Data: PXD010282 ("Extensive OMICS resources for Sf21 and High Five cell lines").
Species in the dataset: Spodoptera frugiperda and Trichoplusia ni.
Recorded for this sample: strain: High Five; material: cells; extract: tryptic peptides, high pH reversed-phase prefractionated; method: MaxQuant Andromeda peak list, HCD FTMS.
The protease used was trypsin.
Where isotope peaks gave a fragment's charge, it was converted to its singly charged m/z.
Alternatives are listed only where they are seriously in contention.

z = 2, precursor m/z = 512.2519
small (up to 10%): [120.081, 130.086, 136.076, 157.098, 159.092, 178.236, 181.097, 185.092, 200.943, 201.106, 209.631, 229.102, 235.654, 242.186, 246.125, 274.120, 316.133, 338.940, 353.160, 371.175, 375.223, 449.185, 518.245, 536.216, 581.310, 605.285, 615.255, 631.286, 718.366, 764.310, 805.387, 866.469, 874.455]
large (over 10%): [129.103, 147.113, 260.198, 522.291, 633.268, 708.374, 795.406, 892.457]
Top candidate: MPSWFDLK, probability 99%
Modified residues: none; Matched intensity: 92%; Backbone bonds with an ion: 7 of 7; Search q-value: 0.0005; Protein match: palmitoyl-protein hydrolase (LOC113495930, A0A7E5VR27); Taxon: Trichoplusia ni; Precursor neutral mass: 1022.489 Da; Residues whose order the peaks leave open: none
Peak assignments: 892.457: y(7); 795.406: y(6); 260.198: y(2); 633.268: internal PSWFD; 708.374: y(5); 129.103: y(1)-H2O; 147.113: y(1); 522.291: y(4); 274.120: internal SW; 201.106: a(2); 764.310: b(6); 449.185: internal WFD; 159.092: Imm-W; 375.223: y(3); 536.216: internal SWFD; 246.125: internal SW-CO; 185.092: internal PS; 242.186: y(2)-H2O; 157.098: internal PS-CO; 130.086: y(1)-NH3; 353.160: internal PSW-H2O; 229.102: b(2); 371.175: internal PSW; 874.455: y(7)-H2O; 518.245: internal PSWF; 316.133: b(3); 120.081: Imm-F